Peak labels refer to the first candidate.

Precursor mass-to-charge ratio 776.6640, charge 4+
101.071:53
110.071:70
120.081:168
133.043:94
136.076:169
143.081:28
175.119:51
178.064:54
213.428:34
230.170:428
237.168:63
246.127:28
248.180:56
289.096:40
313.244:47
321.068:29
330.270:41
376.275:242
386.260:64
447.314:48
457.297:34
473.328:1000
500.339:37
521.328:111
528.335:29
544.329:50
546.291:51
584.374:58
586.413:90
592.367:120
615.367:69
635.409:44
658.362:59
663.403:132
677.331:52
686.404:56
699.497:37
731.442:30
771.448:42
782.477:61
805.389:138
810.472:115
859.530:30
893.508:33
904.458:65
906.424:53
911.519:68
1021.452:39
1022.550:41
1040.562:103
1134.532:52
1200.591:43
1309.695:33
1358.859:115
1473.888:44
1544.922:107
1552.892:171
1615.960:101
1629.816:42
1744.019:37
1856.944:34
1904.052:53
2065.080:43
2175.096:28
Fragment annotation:
mz,ion
101.071,immonium Q
120.081,immonium F
133.043,immonium C(cam)
136.076,immonium Y
143.081,internal AA
230.170,whole tag
237.168,y2(2+)
289.096,internal C[+57.0215]Q
321.068,internal C[+57.0215]C[+57.0215]
376.275,y1
473.328,y2
500.339,internal K[+229.1629]AA
521.328,b2
544.329,internal ADK[+229.1629]
586.413,y3
592.367,b3
615.367,internal AADK[+229.1629]
635.409,a4
663.403,b4
699.497,y4
782.477,a5
810.472,b5
859.530,y5
893.508,b6-18
911.519,b6
1022.550,b7-18
1040.562,b7
1200.591,b8
1358.859,y8
1473.888,y9
1544.922,y10
1615.960,y11
1744.019,y12
1904.052,y13
2175.096,y15-18
Leading candidate: YK[+229.1629]AAFTEC[+57.0215]C[+57.0215]QAADK[+229.1629]AAC[+57.0215]LLPK[+229.1629]
Estimated probability: 0.99
Modified residues: a TMT 6/10/11-plex tag on K2, carbamidomethylation on C8, carbamidomethylation on C9, a TMT 6/10/11-plex tag on K14, carbamidomethylation on C17 and a TMT 6/10/11-plex tag on K21
Formula: C128[13C]12H226N31[15N]3O38S3
Theoretical neutral mass: 3102.6273 Da
Error: -0.1 ppm
Intensity explained: 72%
Cleavages seen: 17 of 20
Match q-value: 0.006
Neutral mass: 3102.627 Da

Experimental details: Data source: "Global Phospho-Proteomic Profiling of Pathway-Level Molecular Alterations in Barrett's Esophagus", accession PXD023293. Sample from Homo sapiens. Recorded for this sample: material: esophageal biopsy; multiplexed: Barrett's esophagus, paired adjacent normal and non-Barrett's control biopsies. Proteolytic enzyme: trypsin. Instrument = Q Exactive HF-X. Multiply charged fragments may be listed at their singly charged m/z, since the data were charge-deconvoluted.